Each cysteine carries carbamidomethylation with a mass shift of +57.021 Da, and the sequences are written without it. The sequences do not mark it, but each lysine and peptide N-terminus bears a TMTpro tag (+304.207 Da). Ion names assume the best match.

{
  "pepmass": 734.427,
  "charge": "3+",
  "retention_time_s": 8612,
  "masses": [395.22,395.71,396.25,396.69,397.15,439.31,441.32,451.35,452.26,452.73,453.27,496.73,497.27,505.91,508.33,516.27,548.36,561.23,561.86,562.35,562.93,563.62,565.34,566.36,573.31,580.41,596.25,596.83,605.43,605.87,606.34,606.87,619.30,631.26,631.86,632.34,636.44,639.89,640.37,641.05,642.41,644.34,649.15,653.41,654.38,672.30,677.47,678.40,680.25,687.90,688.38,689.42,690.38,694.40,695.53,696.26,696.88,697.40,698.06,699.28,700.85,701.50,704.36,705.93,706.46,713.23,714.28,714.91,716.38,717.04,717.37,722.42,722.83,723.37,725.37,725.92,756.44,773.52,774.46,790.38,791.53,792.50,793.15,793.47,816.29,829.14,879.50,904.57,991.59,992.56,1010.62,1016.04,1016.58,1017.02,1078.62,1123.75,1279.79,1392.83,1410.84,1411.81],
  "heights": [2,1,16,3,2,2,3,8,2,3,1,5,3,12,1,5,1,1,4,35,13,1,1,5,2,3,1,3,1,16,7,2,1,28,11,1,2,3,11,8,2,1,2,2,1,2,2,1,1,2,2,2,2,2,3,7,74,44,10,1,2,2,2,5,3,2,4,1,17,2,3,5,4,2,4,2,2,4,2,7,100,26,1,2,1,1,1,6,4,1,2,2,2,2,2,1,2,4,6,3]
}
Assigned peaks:
| m/z | ion |
|---|---|
| 396.25 | y4²⁺ |
| 451.35 | y1 |
| 452.26 | y1+i |
| 505.91 | b7²⁺ |
| 562.35 | b8²⁺ |
| 566.36 | y2 |
| 605.87 | b9²⁺ |
| 640.37 | b10-H2O²⁺ |
| 694.40 | y3 |
| 697.40 | b11-H2O²⁺ |
| 705.93 | b11²⁺ |
| 773.52 | y4-H2O |
| 791.53 | y4 |
| 904.57 | y5 |
| 991.59 | y6 |
| 992.56 | y6+i |
| 1392.83 | b11-H2O |
| 1410.84 | b11 |
| 1411.81 | b11+i |
Sequence: SALFSSLLSSLPQDK
Estimated confidence: 99%
Close rivals: nothing close
Modifications: only the fixed ones
Intensity explained: 45%
Cleavages seen: 8 of 14
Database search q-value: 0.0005
Protein: Beta/gamma crystallin domain-containing protein 1 (CRYBG1, Q9Y4K1)
Protein's organism: Homo sapiens
Order taken from the database: S1-L7

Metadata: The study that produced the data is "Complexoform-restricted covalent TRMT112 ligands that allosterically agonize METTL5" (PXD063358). Sampled organism(s): Homo sapiens. Chemical proteomic (activity-based protein profiling) study of bicyclopyrrolidine acrylamide stereoprobes to find proteins they engage stereoselectively in human cancer cells, leading to a TRMT112 ligand that acts only in the METTL5 complex. These runs are fractions of one TMT multiplex from protein-directed ABPP in Ramos cells pretreated with non-alkyne competitors or DMSO and then with stereomatched alkyne probes. Conditions of this sample: strain: Ramos; material: cells; extract: streptavidin enrichment of probe-labelled proteins (protein-directed ABPP); method: TMT multiplex, MS3, Orbitrap; multiplexed conditions: DMSO or competitors FWG-1A, FWG-1B, FWG-2A, FWG-2B (50 µM, 3 h) followed by alkyne probes FWG-3A, FWG-3B, FWG-4A, FWG-4B (10 µM, 1 h); fraction: 01. Proteolytic enzyme: trypsin. Ion dissociation was performed by CID. Expect fragment mass errors of up to 0.5 m/z.